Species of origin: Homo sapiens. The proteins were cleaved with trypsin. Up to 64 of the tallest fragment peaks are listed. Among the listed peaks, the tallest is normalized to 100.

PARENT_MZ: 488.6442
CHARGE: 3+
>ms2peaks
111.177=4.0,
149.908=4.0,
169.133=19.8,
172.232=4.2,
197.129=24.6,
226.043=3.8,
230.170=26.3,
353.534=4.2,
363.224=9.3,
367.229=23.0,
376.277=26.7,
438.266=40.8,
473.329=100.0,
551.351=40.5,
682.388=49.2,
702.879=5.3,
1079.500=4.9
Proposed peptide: [TMT6plex]-HALMPVIPK[TMT6plex] (99%)
PTMs: a TMT 6/10/11-plex tag on the N-terminus and a TMT 6/10/11-plex tag on K9 | Mass error: +0.5 ppm | Matched intensity: 90% | Cleavages seen: 6 of 8 | Species: Homo sapiens | Neutral mass: 1462.911 Da
Labelled peaks:
int(PV-CO)	169.133
int(PV)	197.129
whole tag	230.170
b1	367.229
y1	376.277
b2	438.266
y2	473.329
b3	551.351
b4	682.388